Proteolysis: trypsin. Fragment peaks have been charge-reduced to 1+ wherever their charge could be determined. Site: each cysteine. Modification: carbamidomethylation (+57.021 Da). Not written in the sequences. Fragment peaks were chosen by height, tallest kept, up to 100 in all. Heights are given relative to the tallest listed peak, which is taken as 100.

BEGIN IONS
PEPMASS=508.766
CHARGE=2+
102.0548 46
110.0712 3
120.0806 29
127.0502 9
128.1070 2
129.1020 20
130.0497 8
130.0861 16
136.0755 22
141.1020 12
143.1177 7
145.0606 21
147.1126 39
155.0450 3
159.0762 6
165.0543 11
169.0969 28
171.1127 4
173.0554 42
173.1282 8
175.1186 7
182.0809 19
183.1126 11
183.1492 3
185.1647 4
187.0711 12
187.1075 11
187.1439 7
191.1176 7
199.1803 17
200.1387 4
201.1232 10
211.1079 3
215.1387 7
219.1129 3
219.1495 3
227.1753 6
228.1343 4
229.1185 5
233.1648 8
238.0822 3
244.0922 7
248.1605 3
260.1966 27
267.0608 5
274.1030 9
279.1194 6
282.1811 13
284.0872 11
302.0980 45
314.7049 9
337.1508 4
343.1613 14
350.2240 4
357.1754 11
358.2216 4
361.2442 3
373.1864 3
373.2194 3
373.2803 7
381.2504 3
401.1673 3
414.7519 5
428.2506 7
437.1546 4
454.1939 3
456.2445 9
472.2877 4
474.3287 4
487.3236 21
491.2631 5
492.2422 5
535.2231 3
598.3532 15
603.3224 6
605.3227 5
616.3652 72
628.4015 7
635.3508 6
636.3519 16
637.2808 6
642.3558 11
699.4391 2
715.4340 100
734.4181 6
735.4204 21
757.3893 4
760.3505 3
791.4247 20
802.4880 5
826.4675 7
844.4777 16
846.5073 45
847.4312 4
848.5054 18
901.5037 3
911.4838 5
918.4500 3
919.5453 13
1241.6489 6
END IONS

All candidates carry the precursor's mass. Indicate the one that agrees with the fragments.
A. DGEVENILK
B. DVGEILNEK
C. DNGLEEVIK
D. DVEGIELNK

Best fit: A
The counts of b and y ions that match are 12 for A, 4 for B, 3 for C and 4 for D.

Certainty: confident, 99%
Marked peaks:
imm E: 102.05
y1-H2O: 129.10
y1-NH3: 130.09
a2: 145.06
y1: 147.11
b2-H2O: 155.05
b2: 173.06
y2: 260.20
a3: 274.10
b3-H2O: 284.09
b3: 302.10
VEN internal: 343.16
ENI internal: 357.18
y6²⁺: 358.22
y3: 373.28
b4: 401.17
VENI internal: 456.24
y4: 487.32
y5-H2O: 598.35
y5: 616.37
y6: 715.43
y7-H2O: 826.47
y7: 844.48
y8: 901.50